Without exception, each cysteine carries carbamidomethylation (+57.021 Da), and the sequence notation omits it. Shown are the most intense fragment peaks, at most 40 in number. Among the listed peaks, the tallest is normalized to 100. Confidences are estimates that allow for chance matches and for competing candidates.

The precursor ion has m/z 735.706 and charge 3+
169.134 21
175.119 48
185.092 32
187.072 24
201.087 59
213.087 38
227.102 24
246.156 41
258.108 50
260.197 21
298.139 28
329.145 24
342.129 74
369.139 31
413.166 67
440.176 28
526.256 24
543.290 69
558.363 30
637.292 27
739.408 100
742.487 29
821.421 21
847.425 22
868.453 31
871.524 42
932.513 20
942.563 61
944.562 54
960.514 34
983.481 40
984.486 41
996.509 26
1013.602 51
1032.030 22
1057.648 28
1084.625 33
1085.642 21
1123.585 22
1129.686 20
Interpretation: AAAGGEAIALLYVDEPVPAEAR + a sodium ion in place of a proton (+21.982 Da) (site open)
Conf.: fairly high
Protein match: D-3-phosphoglycerate dehydrogenase (serA, Q5LN57)
Species: Ruegeria pomeroyi
Measured neutral mass: 2204.096 Da
Fragment matches: y1 (175.12), y2 (246.16), PAE internal (298.14), DEP internal (342.13), y5-NH3 (526.26), y5 (543.29), y7 (739.41), b10 (847.43), y8 (868.45), a11 (932.51), b11 (960.51), y9 (983.48), y9 isotope (984.49), y19 2+ (996.51), y20 2+ (1032.03), b12 (1123.59)

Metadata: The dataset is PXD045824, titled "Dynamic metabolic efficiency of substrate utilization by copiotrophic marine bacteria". Organisms in this study: Alteromonas macleodii and Ruegeria pomeroyi DSS-3. Sample conditions: strain: DSS-3; material: cells; medium: acetate. Enzyme: trypsin. Instrument: Orbitrap Fusion.